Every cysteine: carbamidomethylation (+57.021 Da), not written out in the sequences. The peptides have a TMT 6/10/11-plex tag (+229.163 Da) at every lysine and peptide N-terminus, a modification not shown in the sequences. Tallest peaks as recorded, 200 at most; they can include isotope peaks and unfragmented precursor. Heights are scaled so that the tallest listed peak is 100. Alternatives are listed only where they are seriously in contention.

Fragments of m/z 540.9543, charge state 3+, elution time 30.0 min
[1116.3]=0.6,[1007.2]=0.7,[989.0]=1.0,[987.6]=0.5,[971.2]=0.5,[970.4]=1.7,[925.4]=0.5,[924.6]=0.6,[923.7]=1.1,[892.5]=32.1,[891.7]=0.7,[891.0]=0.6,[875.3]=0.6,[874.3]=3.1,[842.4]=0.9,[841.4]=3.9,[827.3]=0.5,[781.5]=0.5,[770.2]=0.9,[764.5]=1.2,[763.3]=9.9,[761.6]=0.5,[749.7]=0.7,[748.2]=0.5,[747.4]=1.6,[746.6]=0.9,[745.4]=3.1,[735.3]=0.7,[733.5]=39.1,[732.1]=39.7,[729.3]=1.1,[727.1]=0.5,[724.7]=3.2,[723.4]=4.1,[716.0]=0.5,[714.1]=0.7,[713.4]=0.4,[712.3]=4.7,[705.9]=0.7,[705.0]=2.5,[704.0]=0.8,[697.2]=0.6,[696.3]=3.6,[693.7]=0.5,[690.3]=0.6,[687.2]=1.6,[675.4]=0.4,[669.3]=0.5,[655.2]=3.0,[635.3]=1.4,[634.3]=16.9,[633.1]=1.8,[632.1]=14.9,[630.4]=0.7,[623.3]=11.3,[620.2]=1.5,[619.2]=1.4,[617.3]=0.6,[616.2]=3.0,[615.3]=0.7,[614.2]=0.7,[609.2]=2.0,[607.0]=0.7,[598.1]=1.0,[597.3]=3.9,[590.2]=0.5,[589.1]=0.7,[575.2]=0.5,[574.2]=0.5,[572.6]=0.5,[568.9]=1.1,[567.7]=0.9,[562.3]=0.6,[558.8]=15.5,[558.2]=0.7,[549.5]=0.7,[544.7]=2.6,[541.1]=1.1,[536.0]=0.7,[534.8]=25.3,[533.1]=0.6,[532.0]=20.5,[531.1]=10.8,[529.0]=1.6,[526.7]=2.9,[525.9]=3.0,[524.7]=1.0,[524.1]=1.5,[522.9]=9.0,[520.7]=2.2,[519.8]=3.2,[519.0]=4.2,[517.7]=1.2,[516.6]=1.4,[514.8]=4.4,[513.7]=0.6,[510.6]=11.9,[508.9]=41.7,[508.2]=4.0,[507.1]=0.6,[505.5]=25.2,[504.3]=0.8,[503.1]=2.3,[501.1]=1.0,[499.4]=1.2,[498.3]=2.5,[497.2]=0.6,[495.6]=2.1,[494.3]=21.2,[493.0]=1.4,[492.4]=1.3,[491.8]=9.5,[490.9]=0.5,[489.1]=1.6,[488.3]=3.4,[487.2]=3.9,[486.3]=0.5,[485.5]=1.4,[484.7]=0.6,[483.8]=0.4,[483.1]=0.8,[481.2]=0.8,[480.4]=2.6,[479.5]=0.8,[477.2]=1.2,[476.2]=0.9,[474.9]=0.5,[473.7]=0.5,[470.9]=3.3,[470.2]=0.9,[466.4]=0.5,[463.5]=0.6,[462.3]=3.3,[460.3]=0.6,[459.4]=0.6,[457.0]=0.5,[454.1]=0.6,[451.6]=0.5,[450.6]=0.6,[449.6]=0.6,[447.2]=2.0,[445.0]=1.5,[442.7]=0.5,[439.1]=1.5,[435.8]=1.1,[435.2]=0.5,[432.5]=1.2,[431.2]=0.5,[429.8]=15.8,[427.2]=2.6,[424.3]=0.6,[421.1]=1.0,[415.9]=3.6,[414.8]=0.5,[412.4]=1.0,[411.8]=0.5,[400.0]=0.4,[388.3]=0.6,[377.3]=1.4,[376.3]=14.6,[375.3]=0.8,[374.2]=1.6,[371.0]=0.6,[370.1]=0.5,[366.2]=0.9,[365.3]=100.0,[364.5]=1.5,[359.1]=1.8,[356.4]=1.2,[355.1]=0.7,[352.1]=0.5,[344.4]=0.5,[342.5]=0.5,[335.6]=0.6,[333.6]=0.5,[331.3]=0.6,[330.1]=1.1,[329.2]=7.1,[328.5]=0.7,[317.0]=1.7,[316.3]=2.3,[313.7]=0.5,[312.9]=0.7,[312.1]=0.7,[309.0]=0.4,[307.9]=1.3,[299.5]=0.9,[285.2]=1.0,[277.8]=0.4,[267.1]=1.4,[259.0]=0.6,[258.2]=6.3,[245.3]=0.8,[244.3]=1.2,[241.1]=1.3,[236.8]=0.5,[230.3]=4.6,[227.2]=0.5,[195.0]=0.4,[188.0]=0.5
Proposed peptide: ERVDEEEEK
P(correct): 99%
PTMs: only the fixed ones
Precursor error: +0.2 ppm
Matched intensity: 41%
Protein: R3H and coiled-coil domain-containing protein 1 (R3hcc1, Q8BSI6)
Species: Mus musculus
Order taken from the database: V3-D4
Annotation: y1 (376.3), y2 (505.5), y3 (634.3), y4 (763.3), y5 (892.5), y8^2+ (632.1), b2^2+ (258.2), b4^2+ (365.3), b5^2+ (429.8), b6^2+ (494.3), b7^2+ (558.8), b8^2+ (623.3), y4-H2O (745.4), b2-NH3 (498.3), b3-NH3 (597.3), y1 13C (377.3), b3-NH3 13C (598.1), y3 13C (635.3), y4 13C (764.5)

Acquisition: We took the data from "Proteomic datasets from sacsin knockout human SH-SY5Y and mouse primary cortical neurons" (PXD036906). The analysed material came from Mus musculus. Digestion enzyme: trypsin. MS/MS fragmentation: CID. Fragment m/z values are accurate only to about 0.5.